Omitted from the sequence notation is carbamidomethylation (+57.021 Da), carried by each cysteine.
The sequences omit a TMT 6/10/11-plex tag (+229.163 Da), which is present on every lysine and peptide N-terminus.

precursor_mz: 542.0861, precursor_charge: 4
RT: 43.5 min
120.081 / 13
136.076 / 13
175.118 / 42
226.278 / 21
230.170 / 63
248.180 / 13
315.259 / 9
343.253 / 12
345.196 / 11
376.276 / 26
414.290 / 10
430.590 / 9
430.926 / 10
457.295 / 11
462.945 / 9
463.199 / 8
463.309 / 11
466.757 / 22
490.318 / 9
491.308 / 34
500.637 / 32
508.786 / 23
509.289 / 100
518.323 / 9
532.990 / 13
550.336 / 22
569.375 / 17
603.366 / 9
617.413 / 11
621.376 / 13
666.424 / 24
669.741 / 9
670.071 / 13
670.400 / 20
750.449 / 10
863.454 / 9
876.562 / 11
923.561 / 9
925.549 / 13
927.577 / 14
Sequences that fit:
1) N[Deamidated]DKDKPLPPLLAR: 99%
PTMs: deamidation on N1
Theoretical neutral mass: 2164.3188 Da
Share of listed intensity explained: 39%
Taxon: Homo sapiens
Interpreted peaks: 175.118 y1, 230.170 cleaved tag, 345.196 b1, 430.590 b5(3+), 430.926 b5(3+) iso1, 462.945 b6(3+), 466.757 b4(2+), 500.637 b7(3+), 532.990 b8(3+), 569.375 y5, 617.413 y9(2+), 666.424 y6, 750.449 b7(2+), 876.562 y8

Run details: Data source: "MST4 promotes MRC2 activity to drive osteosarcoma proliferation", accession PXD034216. The sample was prepared from Homo sapiens. The sample: strain: SaOS-2; material: osteosarcoma cells; tmt mix: MST4 overexpression and empty vector control, three replicates each. Digested with trypsin. The spectra come from Orbitrap Fusion, and fragmentation was by HCD.